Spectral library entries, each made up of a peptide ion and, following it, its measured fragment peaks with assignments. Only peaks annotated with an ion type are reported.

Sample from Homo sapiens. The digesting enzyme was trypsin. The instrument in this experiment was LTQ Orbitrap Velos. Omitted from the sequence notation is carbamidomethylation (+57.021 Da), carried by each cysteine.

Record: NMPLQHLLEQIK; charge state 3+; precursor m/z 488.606
[
	101.071 [67.3] (immonium Q)
	104.053 [79.4] (immonium M)
	110.072 [78.9] (immonium H)
	129.102 [61.1] (y1-H2O)
	130.086 [58.0] (y1-NH3)
	147.113 [80.3] (y1)
	218.095 [100.0] (a2)
	229.064 [8.4] (b2-NH3)
	246.091 [8.8] (b2)
	260.197 [35.9] (y2)
	339.202 [50.2] (int. PLQ)
	370.244 [16.8] (y3-H2O)
	371.191 [39.7] (int. LEQ)
	371.231 [19.0] (y3-NH3)
	379.209 [35.0] (int. LQH)
	388.255 [9.5] (y3)
	440.765 [24.7] (y7++)
	476.259 [28.9] (int. PLQH)
	484.275 [18.7] (int. LLEQ)
	493.276 [19.5] (int. HLLE)
	495.785 [26.9] (y8-H2O++)
	496.285 [31.0] (y8-NH3++)
	499.290 [8.4] (y4-H2O)
	517.297 [27.3] (y4)
	589.349 [36.0] (int. PLQHL)
	609.863 [8.5] (y10++)
	630.383 [54.1] (y5)
	702.429 [18.1] (int. PLQHLL)
	743.464 [42.1] (y6)
	880.526 [49.1] (y7)
]
P(correct): 0.99

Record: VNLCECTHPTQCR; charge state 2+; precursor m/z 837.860
[
	133.042 [4.6] (immonium C(cam))
	158.092 [4.2] (y1-NH3)
	175.119 [24.3] (y1)
	186.124 [1.7] (a2)
	197.091 [4.5] (b2-NH3)
	214.118 [45.7] (b2)
	274.121 [6.8] (int. LC)
	290.079 [9.8] (int. CE)
	327.166 [2.4] (int. PTQ)
	327.201 [6.9] (b3)
	335.149 [4.7] (y2)
	388.164 [2.5] (int. NLC)
	450.111 [4.3] (int. CEC)
	463.208 [3.6] (y3)
	547.230 [3.2] (y4-NH3)
	564.254 [8.6] (y4)
	644.284 [10.6] (y5-NH3)
	661.308 [100.0] (y5)
	674.765 [3.1] (y10++)
	798.365 [25.7] (y6)
	899.421 [13.1] (y7)
	1059.455 [17.0] (y8)
	1188.488 [18.4] (y9)
	1348.516 [16.5] (y10)
	1461.612 [4.1] (y11)
]
P(correct): 0.99

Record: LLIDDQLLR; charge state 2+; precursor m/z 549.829
[
	84.045 [2.2] (immonium Q-NH3)
	86.097 [100.0] (immonium L/I)
	101.071 [2.5] (immonium Q)
	158.092 [2.3] (y1-NH3)
	175.119 [13.0] (y1)
	199.180 [40.0] (a2)
	227.175 [15.8] (b2)
	288.203 [2.6] (y2)
	359.119 [6.3] (int. DDQ)
	472.201 [3.1] (int. IDDQ)
	529.344 [17.0] (y4)
	644.372 [14.2] (y5)
	759.401 [18.8] (y6)
	872.482 [18.4] (y7)
	985.563 [2.5] (y8)
]
P(correct): 0.99

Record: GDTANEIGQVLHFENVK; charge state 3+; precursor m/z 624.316
[
	129.102 [16.6] (y1-H2O)
	130.085 [33.1] (y1-NH3)
	147.112 [40.4] (y1)
	173.055 [31.7] (b2)
	256.092 [84.9] (b3-H2O)
	274.101 [54.6] (b3)
	285.157 [40.0] (int. GQV)
	299.171 [49.5] (int. IGQ)
	315.130 [14.7] (int. ANE)
	327.131 [11.8] (b4-H2O)
	350.219 [12.7] (int. VLH)
	357.176 [17.2] (int. NEI)
	360.224 [18.1] (y3)
	391.162 [18.0] (int. FEN)
	396.164 [12.7] (int. HFE-H2O)
	414.179 [10.2] (int. HFE)
	443.745 [11.9] (y7++)
	489.268 [36.3] (y4)
	528.219 [12.4] (int. HFEN)
	585.816 [38.9] (y10++)
	636.336 [80.2] (y5)
	642.364 [11.5] (y11++)
	773.393 [100.0] (y6)
	886.478 [55.0] (y7)
	985.549 [32.9] (y8)
	1153.593 [15.1] (y10-NH3)
	1170.629 [55.5] (y10)
]
P(correct): 0.99

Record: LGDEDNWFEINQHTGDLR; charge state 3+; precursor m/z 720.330
[
	158.092 [2.6] (y1-NH3)
	159.091 [20.3] (immonium W)
	171.112 [17.3] (b2)
	173.055 [2.9] (int. GD)
	175.119 [17.6] (y1)
	217.081 [9.1] (int. DE-CO)
	227.066 [2.9] (int. DE-H2O)
	228.135 [14.6] (int. IN)
	245.077 [14.5] (int. DE)
	249.123 [8.4] (int. FE-CO)
	271.175 [4.6] (y2-NH3)
	273.134 [4.5] (int. NW-CO)
	274.104 [3.7] (int. TGD)
	277.118 [11.4] (int. FE)
	286.139 [11.9] (b3)
	288.202 [100.0] (y2)
	301.130 [2.3] (int. NW)
	360.104 [3.0] (int. DED)
	411.160 [3.0] (int. HTGD)
	460.251 [8.8] (y4)
	561.298 [17.8] (y5)
	698.355 [27.7] (y6)
	826.411 [10.5] (y7)
	940.457 [24.6] (y8)
	1053.547 [17.0] (y9)
	1182.585 [18.5] (y10)
]
P(correct): 0.99